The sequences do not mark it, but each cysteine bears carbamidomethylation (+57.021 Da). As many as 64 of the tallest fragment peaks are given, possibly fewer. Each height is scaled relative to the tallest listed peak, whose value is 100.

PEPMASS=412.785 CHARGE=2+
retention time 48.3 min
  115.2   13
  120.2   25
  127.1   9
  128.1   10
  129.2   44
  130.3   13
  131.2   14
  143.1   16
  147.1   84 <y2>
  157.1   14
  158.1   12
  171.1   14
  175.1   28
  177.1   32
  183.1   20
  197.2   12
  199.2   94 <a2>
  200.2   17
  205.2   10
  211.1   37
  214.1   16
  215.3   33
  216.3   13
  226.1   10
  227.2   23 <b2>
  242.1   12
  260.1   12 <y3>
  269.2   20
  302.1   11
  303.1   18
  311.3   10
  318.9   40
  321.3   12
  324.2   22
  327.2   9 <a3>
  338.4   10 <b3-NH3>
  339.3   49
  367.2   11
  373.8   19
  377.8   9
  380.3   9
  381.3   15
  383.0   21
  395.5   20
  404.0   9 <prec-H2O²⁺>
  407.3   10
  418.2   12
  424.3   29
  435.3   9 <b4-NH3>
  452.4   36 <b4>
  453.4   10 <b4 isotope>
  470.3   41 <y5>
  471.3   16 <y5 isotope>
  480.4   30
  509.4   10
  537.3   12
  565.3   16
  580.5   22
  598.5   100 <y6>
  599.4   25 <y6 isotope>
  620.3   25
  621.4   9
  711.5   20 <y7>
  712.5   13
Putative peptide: IIKPILGA
Probability correct: 0.99
Formula: C40H73N9O9
Calculated mass: 823.5531 Da
Matched intensity: 36%
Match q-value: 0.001
Measured neutral mass: 823.555 Da

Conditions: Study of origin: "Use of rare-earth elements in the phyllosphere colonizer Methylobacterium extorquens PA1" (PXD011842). The sample comes from Methylorubrum extorquens PA1. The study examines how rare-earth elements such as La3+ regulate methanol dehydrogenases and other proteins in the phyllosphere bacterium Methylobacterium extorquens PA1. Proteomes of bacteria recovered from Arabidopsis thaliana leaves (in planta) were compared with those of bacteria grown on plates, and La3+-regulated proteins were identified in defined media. Conditions of this sample: strain: PA1; material: bacterial cells. Cleavage enzyme: trypsin. MS/MS on Orbitrap Fusion, fragmentation by HCD. Fragment masses are of low resolution, good to about 0.5 m/z.